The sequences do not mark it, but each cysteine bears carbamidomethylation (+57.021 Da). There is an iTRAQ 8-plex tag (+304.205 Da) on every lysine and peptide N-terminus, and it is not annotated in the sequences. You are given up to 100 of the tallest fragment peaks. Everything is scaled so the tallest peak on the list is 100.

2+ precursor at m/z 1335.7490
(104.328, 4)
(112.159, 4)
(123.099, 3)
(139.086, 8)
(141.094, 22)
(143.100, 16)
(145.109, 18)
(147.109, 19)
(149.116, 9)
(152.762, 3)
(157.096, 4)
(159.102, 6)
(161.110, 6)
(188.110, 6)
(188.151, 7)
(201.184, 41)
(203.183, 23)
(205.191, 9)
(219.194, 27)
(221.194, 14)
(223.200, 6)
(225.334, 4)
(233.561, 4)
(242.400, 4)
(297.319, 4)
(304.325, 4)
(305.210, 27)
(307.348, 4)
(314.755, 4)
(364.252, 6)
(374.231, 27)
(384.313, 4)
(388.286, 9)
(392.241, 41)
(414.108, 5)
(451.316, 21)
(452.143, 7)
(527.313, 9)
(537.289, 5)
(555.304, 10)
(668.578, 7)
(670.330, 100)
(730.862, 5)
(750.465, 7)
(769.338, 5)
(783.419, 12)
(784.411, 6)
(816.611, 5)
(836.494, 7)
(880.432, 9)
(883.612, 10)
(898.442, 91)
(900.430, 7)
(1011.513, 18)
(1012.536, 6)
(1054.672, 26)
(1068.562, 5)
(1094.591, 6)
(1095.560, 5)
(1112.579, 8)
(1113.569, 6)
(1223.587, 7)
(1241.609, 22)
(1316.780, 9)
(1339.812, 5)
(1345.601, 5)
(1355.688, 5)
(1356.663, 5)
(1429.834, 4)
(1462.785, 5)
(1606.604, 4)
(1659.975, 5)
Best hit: SYDLDITEIFDGNKK
Probability correct: 0.99
Modifications: only the fixed ones
Calculated monoisotopic mass: 2669.4680 Da
Precursor error: +5.8 ppm
Explained intensity: 49%
Backbone bonds with an ion: 12 of 14
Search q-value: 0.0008
Precursor neutral mass: 2669.483 Da
Order not fixed by the main ion series: F10-D11, G12-N13
Ions assigned:
mz,ion
670.330,b3+
898.442,b5+
392.241,b1+
305.210,tag ion
1054.672,y4+
1241.609,b8+
451.316,y1+
1011.513,b6+
783.419,b4+
555.304,b2+
883.612,y2+
880.432,b5-H2O+
527.313,a2+
1316.780,y6+
1112.579,b7+
1223.587,b8-H2O+
364.252,a1+
537.289,b2-H2O+
1429.834,y7+

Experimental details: The sample comes from Phaeodactylum tricornutum. Sample details: material: cells. Digestion protease: trypsin. Instrument used: LTQ Orbitrap Velos.